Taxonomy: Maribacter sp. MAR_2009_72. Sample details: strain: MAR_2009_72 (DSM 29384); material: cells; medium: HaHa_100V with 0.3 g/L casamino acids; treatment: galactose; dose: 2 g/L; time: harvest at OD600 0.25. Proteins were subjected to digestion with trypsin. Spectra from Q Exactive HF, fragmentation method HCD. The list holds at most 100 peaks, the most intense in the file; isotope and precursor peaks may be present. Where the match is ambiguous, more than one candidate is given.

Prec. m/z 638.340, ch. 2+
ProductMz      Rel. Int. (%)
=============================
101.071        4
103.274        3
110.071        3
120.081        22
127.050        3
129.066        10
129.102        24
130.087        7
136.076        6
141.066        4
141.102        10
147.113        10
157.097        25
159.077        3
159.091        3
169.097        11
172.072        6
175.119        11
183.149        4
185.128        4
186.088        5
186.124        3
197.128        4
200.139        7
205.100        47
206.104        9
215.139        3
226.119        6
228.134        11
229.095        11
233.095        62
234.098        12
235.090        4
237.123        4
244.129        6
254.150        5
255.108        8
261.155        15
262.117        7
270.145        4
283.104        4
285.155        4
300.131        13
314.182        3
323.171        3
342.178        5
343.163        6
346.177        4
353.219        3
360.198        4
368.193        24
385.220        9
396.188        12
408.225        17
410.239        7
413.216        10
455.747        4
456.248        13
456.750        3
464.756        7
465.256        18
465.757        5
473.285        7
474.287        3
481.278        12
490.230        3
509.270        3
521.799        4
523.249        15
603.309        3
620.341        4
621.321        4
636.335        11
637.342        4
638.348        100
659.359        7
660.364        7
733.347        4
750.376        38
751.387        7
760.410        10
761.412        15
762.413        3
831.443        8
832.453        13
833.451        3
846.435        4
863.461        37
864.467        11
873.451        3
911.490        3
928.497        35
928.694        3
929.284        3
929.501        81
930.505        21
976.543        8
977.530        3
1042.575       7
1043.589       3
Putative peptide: AGGNLLNLDFNK
P(correct): 70%
Other candidates: AGGNILNLDFNK (prob. 30%)
I/L variants: identical fragment masses.
Peak annotations (best match): 147.11 y1 | 261.16 y2 | 408.23 y3 | 523.25 y4 | 636.34 y5 | 750.38 y6 | 863.46 y7 | 976.54 y8 | 129.07 b2 | 186.09 b3 | 300.13 b4 | 413.22 b5 | 129.10 y1-H2O | 130.09 y1-NH3 | 244.13 y2-NH3 | 733.35 y6-NH3 | 846.44 y7-NH3 | 283.10 b4-NH3 | 396.19 b5-NH3 | 509.27 b6-NH3 | 101.07 a2 | 385.22 a5 | 229.10 internal GGN | 285.16 internal GNL | 342.18 internal GGNL | 343.16 internal NLD | 456.25 internal LNLD | 490.23 internal NLDF | 120.08 imm F | 637.34 y5 13C | 864.47 y7 13C